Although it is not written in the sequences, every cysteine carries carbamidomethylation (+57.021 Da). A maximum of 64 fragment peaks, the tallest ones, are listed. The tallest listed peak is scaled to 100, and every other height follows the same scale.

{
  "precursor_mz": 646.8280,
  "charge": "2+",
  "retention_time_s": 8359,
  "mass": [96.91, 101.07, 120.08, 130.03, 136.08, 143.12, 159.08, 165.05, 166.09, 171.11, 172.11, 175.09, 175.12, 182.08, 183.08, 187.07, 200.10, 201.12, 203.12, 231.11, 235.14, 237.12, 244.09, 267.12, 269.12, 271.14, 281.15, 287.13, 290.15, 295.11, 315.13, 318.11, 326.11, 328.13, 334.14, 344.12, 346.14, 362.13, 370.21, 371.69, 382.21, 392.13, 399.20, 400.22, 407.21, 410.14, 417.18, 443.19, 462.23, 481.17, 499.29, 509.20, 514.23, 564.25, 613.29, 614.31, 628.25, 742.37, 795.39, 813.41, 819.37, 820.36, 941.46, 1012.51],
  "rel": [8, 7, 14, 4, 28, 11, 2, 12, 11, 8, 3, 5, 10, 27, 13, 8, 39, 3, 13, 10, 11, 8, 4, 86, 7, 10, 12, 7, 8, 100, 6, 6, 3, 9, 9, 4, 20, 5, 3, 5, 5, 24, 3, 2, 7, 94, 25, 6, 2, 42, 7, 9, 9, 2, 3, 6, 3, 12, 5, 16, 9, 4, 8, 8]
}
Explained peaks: 182.08 = y1+ +Y, 281.15 = y2+ +V, 187.07 = b2+ +AD, 614.31 = b6+, 742.37 = b8+ +GA, 813.41 = b9+ +A, 941.46 = b10+ +Q, 1012.51 = b11+ +A, 462.23 = y4-H2O+, 795.39 = b9-H2O+, 159.08 = a2+, 101.07 = imm. Q, 136.08 = imm. Y
Sequences that fit: {"ADTLVNGAAQAVY": "90%"}
Modifications: none; Calculated monoisotopic mass: 1291.6408 Da; Intensity explained: 16%; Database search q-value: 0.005; Order not shown by the fragments: A1-D2, T3-N6, G7-A8

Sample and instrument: enzyme=trypsin. The instrument in this experiment was Q Exactive; ions were fragmented by HCD.